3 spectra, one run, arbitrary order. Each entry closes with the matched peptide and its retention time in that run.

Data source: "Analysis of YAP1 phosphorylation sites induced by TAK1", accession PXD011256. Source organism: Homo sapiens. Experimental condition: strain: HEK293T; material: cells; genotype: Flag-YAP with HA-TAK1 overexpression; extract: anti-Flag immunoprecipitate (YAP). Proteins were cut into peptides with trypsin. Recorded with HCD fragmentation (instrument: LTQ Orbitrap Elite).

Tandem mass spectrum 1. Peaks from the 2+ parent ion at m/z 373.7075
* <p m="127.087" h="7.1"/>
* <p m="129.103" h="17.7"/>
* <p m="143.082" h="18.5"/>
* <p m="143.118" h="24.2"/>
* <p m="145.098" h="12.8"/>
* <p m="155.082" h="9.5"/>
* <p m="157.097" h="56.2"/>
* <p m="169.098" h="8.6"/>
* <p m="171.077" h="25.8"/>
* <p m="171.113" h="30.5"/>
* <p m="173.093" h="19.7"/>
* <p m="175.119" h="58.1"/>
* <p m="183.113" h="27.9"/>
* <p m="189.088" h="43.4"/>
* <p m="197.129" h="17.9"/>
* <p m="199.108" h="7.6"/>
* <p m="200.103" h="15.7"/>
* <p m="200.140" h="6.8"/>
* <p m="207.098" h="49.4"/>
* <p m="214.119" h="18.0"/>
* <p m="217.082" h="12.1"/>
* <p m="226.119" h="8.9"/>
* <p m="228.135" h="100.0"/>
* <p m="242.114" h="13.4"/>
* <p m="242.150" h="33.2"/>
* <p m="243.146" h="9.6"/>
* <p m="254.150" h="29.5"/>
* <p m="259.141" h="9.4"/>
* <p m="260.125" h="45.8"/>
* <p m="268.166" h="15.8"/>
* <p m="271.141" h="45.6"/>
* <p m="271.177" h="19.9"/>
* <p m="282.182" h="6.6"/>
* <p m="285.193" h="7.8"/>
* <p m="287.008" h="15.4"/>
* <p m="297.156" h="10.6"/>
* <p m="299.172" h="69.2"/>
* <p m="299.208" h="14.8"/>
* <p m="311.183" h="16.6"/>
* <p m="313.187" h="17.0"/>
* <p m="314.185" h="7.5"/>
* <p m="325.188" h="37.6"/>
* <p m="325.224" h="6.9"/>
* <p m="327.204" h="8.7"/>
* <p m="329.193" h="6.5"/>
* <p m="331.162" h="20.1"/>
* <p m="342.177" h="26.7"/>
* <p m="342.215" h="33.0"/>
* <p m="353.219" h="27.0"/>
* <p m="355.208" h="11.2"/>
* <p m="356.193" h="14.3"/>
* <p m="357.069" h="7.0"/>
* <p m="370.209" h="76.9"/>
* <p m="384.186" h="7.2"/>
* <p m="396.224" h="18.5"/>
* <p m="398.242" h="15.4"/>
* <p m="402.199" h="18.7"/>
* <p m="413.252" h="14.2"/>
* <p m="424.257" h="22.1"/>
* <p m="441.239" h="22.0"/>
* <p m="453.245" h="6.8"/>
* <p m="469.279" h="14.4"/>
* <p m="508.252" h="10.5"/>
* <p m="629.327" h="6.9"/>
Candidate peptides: {"VGAVAAATS": "98%"}
Annotation:
* <p m="127.087" h="7.1"/> = none
* <p m="129.103" h="17.7"/> = a2
* <p m="143.082" h="18.5"/> = none
* <p m="143.118" h="24.2"/> = none
* <p m="145.098" h="12.8"/> = none
* <p m="155.082" h="9.5"/> = none
* <p m="157.097" h="56.2"/> = b2
* <p m="169.098" h="8.6"/> = none
* <p m="171.077" h="25.8"/> = none
* <p m="171.113" h="30.5"/> = none
* <p m="173.093" h="19.7"/> = none
* <p m="175.119" h="58.1"/> = none
* <p m="183.113" h="27.9"/> = none
* <p m="189.088" h="43.4"/> = y2-H2O
* <p m="197.129" h="17.9"/> = none
* <p m="199.108" h="7.6"/> = none
* <p m="200.103" h="15.7"/> = none
* <p m="200.140" h="6.8"/> = a3
* <p m="207.098" h="49.4"/> = y2
* <p m="214.119" h="18.0"/> = internal AAA
* <p m="217.082" h="12.1"/> = none
* <p m="226.119" h="8.9"/> = none
* <p m="228.135" h="100.0"/> = b3
* <p m="242.114" h="13.4"/> = none
* <p m="242.150" h="33.2"/> = internal AVA
* <p m="243.146" h="9.6"/> = none
* <p m="254.150" h="29.5"/> = none
* <p m="259.141" h="9.4"/> = none
* <p m="260.125" h="45.8"/> = y3-H2O
* <p m="268.166" h="15.8"/> = none
* <p m="271.141" h="45.6"/> = none
* <p m="271.177" h="19.9"/> = none
* <p m="282.182" h="6.6"/> = none
* <p m="285.193" h="7.8"/> = none
* <p m="287.008" h="15.4"/> = none
* <p m="297.156" h="10.6"/> = none
* <p m="299.172" h="69.2"/> = internal GAVA
* <p m="299.208" h="14.8"/> = a4
* <p m="311.183" h="16.6"/> = none
* <p m="313.187" h="17.0"/> = internal AVAA
* <p m="314.185" h="7.5"/> = none
* <p m="325.188" h="37.6"/> = none
* <p m="325.224" h="6.9"/> = none
* <p m="327.204" h="8.7"/> = b4
* <p m="329.193" h="6.5"/> = none
* <p m="331.162" h="20.1"/> = y4-H2O
* <p m="342.177" h="26.7"/> = none
* <p m="342.215" h="33.0"/> = none
* <p m="353.219" h="27.0"/> = none
* <p m="355.208" h="11.2"/> = none
* <p m="356.193" h="14.3"/> = none
* <p m="357.069" h="7.0"/> = none
* <p m="370.209" h="76.9"/> = none
* <p m="384.186" h="7.2"/> = none
* <p m="396.224" h="18.5"/> = none
* <p m="398.242" h="15.4"/> = b5
* <p m="402.199" h="18.7"/> = y5-H2O
* <p m="413.252" h="14.2"/> = none
* <p m="424.257" h="22.1"/> = none
* <p m="441.239" h="22.0"/> = none
* <p m="453.245" h="6.8"/> = none
* <p m="469.279" h="14.4"/> = b6
* <p m="508.252" h="10.5"/> = none
* <p m="629.327" h="6.9"/> = y8-H2O
Recorded at 11.2 min

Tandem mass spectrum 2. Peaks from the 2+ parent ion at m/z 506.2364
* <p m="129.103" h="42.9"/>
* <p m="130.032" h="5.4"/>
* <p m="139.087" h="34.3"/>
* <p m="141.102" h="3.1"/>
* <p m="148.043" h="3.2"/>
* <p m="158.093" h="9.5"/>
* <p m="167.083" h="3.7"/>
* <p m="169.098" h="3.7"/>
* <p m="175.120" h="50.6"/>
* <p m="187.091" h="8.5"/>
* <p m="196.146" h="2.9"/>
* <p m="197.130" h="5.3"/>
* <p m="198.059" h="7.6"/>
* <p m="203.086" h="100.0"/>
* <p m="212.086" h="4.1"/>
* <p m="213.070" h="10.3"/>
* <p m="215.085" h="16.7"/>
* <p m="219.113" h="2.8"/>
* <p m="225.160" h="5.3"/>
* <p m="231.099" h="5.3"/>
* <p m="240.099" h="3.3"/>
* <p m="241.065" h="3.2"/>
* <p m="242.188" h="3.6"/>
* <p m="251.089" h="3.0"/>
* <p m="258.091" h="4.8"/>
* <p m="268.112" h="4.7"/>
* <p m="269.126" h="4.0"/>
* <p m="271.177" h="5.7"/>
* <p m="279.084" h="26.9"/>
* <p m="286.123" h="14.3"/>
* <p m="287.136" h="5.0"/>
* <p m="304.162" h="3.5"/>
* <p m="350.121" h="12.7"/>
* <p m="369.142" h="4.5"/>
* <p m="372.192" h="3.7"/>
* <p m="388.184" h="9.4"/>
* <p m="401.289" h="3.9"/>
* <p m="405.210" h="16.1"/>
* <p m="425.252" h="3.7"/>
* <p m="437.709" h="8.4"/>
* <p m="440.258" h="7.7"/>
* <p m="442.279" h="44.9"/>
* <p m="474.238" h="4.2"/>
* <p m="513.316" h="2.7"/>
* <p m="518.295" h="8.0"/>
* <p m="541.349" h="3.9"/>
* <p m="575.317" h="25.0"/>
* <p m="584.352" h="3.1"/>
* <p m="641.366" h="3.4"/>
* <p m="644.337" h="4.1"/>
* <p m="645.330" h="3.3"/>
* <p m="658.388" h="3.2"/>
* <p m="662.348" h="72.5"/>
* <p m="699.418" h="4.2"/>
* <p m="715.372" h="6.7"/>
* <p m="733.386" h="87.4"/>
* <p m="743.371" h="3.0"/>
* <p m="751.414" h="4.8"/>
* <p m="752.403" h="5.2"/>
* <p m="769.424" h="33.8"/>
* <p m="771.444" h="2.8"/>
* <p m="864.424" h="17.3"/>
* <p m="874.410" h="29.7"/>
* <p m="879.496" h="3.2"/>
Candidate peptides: {"M(ox)MASGLTER": "98%"}
Annotation:
* <p m="129.103" h="42.9"/> = none
* <p m="130.032" h="5.4"/> = none
* <p m="139.087" h="34.3"/> = none
* <p m="141.102" h="3.1"/> = none
* <p m="148.043" h="3.2"/> = none
* <p m="158.093" h="9.5"/> = y1-NH3
* <p m="167.083" h="3.7"/> = none
* <p m="169.098" h="3.7"/> = none
* <p m="175.120" h="50.6"/> = y1
* <p m="187.091" h="8.5"/> = none
* <p m="196.146" h="2.9"/> = none
* <p m="197.130" h="5.3"/> = none
* <p m="198.059" h="7.6"/> = none
* <p m="203.086" h="100.0"/> = internal MA
* <p m="212.086" h="4.1"/> = none
* <p m="213.070" h="10.3"/> = none
* <p m="215.085" h="16.7"/> = b2-CH4SO
* <p m="219.113" h="2.8"/> = none
* <p m="225.160" h="5.3"/> = none
* <p m="231.099" h="5.3"/> = internal TE
* <p m="240.099" h="3.3"/> = none
* <p m="241.065" h="3.2"/> = none
* <p m="242.188" h="3.6"/> = none
* <p m="251.089" h="3.0"/> = a2
* <p m="258.091" h="4.8"/> = none
* <p m="268.112" h="4.7"/> = none
* <p m="269.126" h="4.0"/> = none
* <p m="271.177" h="5.7"/> = none
* <p m="279.084" h="26.9"/> = b2
* <p m="286.123" h="14.3"/> = b3-CH4SO
* <p m="287.136" h="5.0"/> = y2-NH3
* <p m="304.162" h="3.5"/> = y2
* <p m="350.121" h="12.7"/> = b3
* <p m="369.142" h="4.5"/> = none
* <p m="372.192" h="3.7"/> = none
* <p m="388.184" h="9.4"/> = y3-NH3
* <p m="401.289" h="3.9"/> = none
* <p m="405.210" h="16.1"/> = y3
* <p m="425.252" h="3.7"/> = none
* <p m="437.709" h="8.4"/> = none
* <p m="440.258" h="7.7"/> = none
* <p m="442.279" h="44.9"/> = none
* <p m="474.238" h="4.2"/> = p-CH4SO++
* <p m="513.316" h="2.7"/> = none
* <p m="518.295" h="8.0"/> = y4
* <p m="541.349" h="3.9"/> = none
* <p m="575.317" h="25.0"/> = y5
* <p m="584.352" h="3.1"/> = none
* <p m="641.366" h="3.4"/> = none
* <p m="644.337" h="4.1"/> = y6-H2O
* <p m="645.330" h="3.3"/> = none
* <p m="658.388" h="3.2"/> = none
* <p m="662.348" h="72.5"/> = y6
* <p m="699.418" h="4.2"/> = none
* <p m="715.372" h="6.7"/> = y7-H2O
* <p m="733.386" h="87.4"/> = y7
* <p m="743.371" h="3.0"/> = none
* <p m="751.414" h="4.8"/> = none
* <p m="752.403" h="5.2"/> = none
* <p m="769.424" h="33.8"/> = none
* <p m="771.444" h="2.8"/> = none
* <p m="864.424" h="17.3"/> = y8
* <p m="874.410" h="29.7"/> = none
* <p m="879.496" h="3.2"/> = none
Recorded at 14.7 min

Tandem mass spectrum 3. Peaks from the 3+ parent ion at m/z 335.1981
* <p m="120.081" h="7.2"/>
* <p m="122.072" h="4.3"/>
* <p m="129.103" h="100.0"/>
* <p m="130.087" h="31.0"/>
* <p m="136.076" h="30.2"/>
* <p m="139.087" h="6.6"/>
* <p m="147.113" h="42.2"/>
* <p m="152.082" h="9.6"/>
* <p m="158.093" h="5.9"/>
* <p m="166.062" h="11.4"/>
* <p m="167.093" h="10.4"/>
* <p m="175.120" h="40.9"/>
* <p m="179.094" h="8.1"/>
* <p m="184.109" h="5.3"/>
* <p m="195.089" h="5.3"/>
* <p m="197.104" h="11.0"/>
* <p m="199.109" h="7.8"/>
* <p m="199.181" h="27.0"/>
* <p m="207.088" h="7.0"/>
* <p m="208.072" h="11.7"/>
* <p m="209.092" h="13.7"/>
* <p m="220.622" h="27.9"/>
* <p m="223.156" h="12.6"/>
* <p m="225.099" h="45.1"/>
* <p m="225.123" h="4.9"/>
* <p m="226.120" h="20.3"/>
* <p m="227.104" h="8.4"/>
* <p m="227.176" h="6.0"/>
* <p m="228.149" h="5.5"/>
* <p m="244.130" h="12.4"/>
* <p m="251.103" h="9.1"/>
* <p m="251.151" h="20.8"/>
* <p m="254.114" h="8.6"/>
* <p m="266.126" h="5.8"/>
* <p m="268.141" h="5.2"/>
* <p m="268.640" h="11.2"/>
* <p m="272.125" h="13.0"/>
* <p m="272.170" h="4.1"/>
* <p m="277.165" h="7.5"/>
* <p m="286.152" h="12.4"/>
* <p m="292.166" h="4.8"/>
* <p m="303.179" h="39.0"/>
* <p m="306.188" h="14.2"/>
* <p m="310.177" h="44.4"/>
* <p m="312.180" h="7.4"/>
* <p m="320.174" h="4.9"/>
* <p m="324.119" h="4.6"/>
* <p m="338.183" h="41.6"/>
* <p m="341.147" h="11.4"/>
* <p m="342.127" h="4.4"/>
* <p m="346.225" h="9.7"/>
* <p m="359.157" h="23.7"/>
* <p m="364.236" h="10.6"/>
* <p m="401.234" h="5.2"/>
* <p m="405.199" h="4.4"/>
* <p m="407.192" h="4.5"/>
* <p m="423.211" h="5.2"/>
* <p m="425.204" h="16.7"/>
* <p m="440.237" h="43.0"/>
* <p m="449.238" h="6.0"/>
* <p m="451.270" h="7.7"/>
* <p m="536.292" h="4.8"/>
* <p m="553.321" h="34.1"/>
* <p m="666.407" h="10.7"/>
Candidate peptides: {"SHLIIHQR": "95%"}
Annotation:
* <p m="120.081" h="7.2"/> = none
* <p m="122.072" h="4.3"/> = none
* <p m="129.103" h="100.0"/> = none
* <p m="130.087" h="31.0"/> = none
* <p m="136.076" h="30.2"/> = none
* <p m="139.087" h="6.6"/> = none
* <p m="147.113" h="42.2"/> = none
* <p m="152.082" h="9.6"/> = none
* <p m="158.093" h="5.9"/> = y1-NH3
* <p m="166.062" h="11.4"/> = none
* <p m="167.093" h="10.4"/> = none
* <p m="175.120" h="40.9"/> = y1
* <p m="179.094" h="8.1"/> = none
* <p m="184.109" h="5.3"/> = none
* <p m="195.089" h="5.3"/> = none
* <p m="197.104" h="11.0"/> = a2
* <p m="199.109" h="7.8"/> = none
* <p m="199.181" h="27.0"/> = none
* <p m="207.088" h="7.0"/> = b2-H2O
* <p m="208.072" h="11.7"/> = none
* <p m="209.092" h="13.7"/> = none
* <p m="220.622" h="27.9"/> = y3++
* <p m="223.156" h="12.6"/> = none
* <p m="225.099" h="45.1"/> = b2
* <p m="225.123" h="4.9"/> = none
* <p m="226.120" h="20.3"/> = none
* <p m="227.104" h="8.4"/> = none
* <p m="227.176" h="6.0"/> = none
* <p m="228.149" h="5.5"/> = none
* <p m="244.130" h="12.4"/> = none
* <p m="251.103" h="9.1"/> = none
* <p m="251.151" h="20.8"/> = none
* <p m="254.114" h="8.6"/> = none
* <p m="266.126" h="5.8"/> = none
* <p m="268.141" h="5.2"/> = none
* <p m="268.640" h="11.2"/> = none
* <p m="272.125" h="13.0"/> = none
* <p m="272.170" h="4.1"/> = none
* <p m="277.165" h="7.5"/> = y4++
* <p m="286.152" h="12.4"/> = y2-NH3
* <p m="292.166" h="4.8"/> = none
* <p m="303.179" h="39.0"/> = y2
* <p m="306.188" h="14.2"/> = y7+++
* <p m="310.177" h="44.4"/> = none
* <p m="312.180" h="7.4"/> = none
* <p m="320.174" h="4.9"/> = b3-H2O
* <p m="324.119" h="4.6"/> = none
* <p m="338.183" h="41.6"/> = b3
* <p m="341.147" h="11.4"/> = none
* <p m="342.127" h="4.4"/> = none
* <p m="346.225" h="9.7"/> = none
* <p m="359.157" h="23.7"/> = none
* <p m="364.236" h="10.6"/> = internal HLI
* <p m="401.234" h="5.2"/> = none
* <p m="405.199" h="4.4"/> = none
* <p m="407.192" h="4.5"/> = none
* <p m="423.211" h="5.2"/> = y3-NH3
* <p m="425.204" h="16.7"/> = none
* <p m="440.237" h="43.0"/> = y3
* <p m="449.238" h="6.0"/> = none
* <p m="451.270" h="7.7"/> = b4
* <p m="536.292" h="4.8"/> = y4-NH3
* <p m="553.321" h="34.1"/> = y4
* <p m="666.407" h="10.7"/> = y5
Recorded at 6.4 min